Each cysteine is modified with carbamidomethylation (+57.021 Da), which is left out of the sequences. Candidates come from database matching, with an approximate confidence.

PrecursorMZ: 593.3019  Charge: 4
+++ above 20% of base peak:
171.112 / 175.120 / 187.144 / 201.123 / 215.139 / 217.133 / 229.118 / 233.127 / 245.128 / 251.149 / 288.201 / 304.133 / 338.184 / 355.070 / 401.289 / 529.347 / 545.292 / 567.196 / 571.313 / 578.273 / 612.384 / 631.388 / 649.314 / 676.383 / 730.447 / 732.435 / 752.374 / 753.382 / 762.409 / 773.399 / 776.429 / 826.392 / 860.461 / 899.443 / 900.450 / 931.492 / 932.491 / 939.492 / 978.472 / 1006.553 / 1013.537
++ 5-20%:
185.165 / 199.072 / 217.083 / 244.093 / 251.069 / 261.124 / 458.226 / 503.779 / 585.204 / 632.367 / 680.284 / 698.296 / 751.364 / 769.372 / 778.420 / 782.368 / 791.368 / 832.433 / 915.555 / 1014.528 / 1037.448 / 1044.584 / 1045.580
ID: LDDAKEDSYKDSTLIM[Oxidation]QLLR
Chance of being right: 90%
Modifications: oxidation on M16
Elemental formula: C101H168N26O37S
Monoisotopic mass: 2369.1784 Da
Precursor mass error: +0.0 ppm
Share of listed intensity explained: 22%
Cleavages seen: 8 of 19
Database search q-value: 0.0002
Measured neutral mass: 2369.178 Da
Order not fixed by the main ion series: L1-D2, D3-Y9, K10-L14
Fragment annotation:
175.12: y1
201.12: a2
229.12: b2
288.20: y2
401.29: y3
529.35: y4
612.38: y5-CH4SO
676.38: y5
782.37: b14-H2O^2
791.37: b14^2
1037.45: b9
Further peaks fit a co-eluting peptide: KGVM[Oxidation]LSVEAIVENLKK (3+), giving y6 730.45, b8 860.46, b9 931.49, b10 1044.58

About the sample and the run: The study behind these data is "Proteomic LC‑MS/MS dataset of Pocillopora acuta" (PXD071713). Biological source: Pocillopora acuta. Digestion of the proteins employed trypsin. Instrument = Q Exactive HF; fragmentation = HCD.